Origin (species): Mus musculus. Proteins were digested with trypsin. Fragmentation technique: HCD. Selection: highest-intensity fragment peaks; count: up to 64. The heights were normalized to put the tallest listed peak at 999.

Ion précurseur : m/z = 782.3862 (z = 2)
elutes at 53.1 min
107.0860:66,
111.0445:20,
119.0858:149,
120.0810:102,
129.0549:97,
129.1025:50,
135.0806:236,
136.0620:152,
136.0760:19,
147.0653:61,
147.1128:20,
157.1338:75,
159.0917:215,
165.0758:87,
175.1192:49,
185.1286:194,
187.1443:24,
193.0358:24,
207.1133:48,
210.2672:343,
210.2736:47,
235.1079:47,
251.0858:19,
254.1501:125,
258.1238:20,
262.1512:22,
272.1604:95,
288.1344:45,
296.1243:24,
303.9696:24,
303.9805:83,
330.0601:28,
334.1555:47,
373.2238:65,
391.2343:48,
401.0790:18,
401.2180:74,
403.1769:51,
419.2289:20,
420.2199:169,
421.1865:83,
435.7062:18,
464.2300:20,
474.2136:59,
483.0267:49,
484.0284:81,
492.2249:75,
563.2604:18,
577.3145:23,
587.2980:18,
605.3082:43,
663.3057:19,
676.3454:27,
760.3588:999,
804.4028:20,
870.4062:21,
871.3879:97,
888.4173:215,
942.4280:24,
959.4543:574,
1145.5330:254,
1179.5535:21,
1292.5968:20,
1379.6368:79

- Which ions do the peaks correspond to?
  175.12 → y1 +R
262.15 → y2 +S
420.22 → y4 +AS
663.31 → y6 +QD
760.36 → y7 +P
888.42 → y8 +Q
959.45 → y9 +A
1145.53 → y10 +W
1292.60 → y11 +F
1379.64 → y12 +S
185.13 → b2 +LA
272.16 → b3 +S
419.23 → b4 +F
605.31 → b5 +W
676.35 → b6 +A
804.40 → b7 +Q
870.41 → y8-H2O
871.39 → y8-NH3
435.71 → y8-H2O^2
942.43 → y9-NH3
254.15 → b3-H2O
401.22 → b4-H2O
587.30 → b5-H2O
157.13 → a2
391.23 → a4
577.31 → a5
207.11 → internal SF-CO
235.11 → internal SF
258.12 → internal WA
334.16 → internal FW
403.18 → internal SFW-H2O
421.19 → internal SFW
492.22 → internal ASFW
120.08 → immonium F
159.09 → immonium W

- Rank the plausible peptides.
  LASFWAQPQDASSR
Assignment confidence: very high, 99%
Could also be: none

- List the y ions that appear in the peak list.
  y1, y2, y4, y6, y7, y8, y9, y10, y11 and y12.

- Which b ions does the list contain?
  b2, b3, b4, b5, b6 and b7.

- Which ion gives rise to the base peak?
  m/z 760.3588 = y7; the last 7 residues (PQDASSR), charge 1+.

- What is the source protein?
  Acylglycerol kinase, mitochondrial (Agk, Q9ESW4), residues 282 to 295.